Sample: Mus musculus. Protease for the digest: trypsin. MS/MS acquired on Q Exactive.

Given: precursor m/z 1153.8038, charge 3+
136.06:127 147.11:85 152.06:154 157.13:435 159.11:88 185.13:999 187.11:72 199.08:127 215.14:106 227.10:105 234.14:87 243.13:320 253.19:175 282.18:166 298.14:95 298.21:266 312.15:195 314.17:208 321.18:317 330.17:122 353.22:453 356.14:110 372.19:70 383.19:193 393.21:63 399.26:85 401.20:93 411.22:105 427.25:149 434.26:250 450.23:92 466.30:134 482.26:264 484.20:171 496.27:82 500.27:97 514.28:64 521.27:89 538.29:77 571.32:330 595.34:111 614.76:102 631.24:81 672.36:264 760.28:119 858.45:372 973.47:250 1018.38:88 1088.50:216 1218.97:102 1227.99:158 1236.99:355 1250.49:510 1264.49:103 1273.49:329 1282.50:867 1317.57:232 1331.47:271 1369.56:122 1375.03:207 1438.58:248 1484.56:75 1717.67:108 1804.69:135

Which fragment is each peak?
147.11,y1+
234.14,y2+
321.18,y3+
434.26,y4+
571.32,y5+
672.36,y6+
858.45,y7+
973.47,y8+
1088.50,y9+
1317.57,y12+
1484.56,y13+
185.13,b2+
298.21,b3+
427.25,b4+
514.28,b5+
1717.67,y16-H3PO4+
1282.50,y23-H3PO4++
1375.03,y25-H3PO4++
496.27,b5-H2O+
595.34,b6-H2O+
157.13,a2+
399.26,a4+
159.11,SV-CO internal
187.11,SV internal
215.14,LE-CO internal
227.10,PE internal
243.13,LE internal
312.15,LES-H2O internal
314.17,ALE internal
330.17,LES internal
356.14,PEE internal
372.19,SVGQ internal
401.20,ALES internal
484.20,QPEE internal
631.24,PEEQM(+15.99) internal
760.28,PEEQM(+15.99)E internal

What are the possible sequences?
1) IALESVGQPEEQM(+15.99)ESGNC(+57.02)S(+79.97)GGDDDWTHLSSK (good)